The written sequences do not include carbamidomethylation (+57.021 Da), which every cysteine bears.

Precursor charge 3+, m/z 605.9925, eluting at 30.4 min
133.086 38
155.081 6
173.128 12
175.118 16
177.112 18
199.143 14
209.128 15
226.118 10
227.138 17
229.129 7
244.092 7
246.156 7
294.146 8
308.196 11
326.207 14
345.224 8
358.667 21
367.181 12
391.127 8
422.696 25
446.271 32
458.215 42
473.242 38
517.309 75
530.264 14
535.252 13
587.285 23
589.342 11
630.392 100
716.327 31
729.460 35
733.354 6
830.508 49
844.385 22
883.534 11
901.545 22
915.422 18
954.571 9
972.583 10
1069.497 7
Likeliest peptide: [+26.0157]-ISVM[+15.9949]GGEQAATVLATVAR (0.90)
Mods: an acetaldehyde adduct on the N-terminus and oxidation on M4; Monoisotopic mass: 1814.9560 Da; Error: -0.2 ppm; Explained intensity: 74%; Bond coverage: 16 of 17; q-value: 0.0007
Peak annotations:
y1	175.118
a2	199.143
b2-H2O	209.128
b2	227.138
y2-NH3	229.129
internal-GGE	244.092
y2	246.156
b3-H2O	308.196
b3	326.207
y3	345.224
internal-M[+15.9949]GGE	391.127
y4	446.271
b4	473.242
y5	517.309
b5	530.264
b6	587.285
y6	630.392
b7	716.327
y7	729.460
y8	830.508
b8	844.385
y9-H2O	883.534
y9	901.545
b9	915.422
y10-H2O	954.571
y10	972.583
b11-H2O	1069.497

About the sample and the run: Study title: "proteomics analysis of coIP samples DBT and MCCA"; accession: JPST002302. Origin (species): Mus musculus. Experimental condition: treatment: anti-MCCA antibody pull-down. Protease: trypsin. Fragment spectra were generated by HCD and measured on Q Exactive.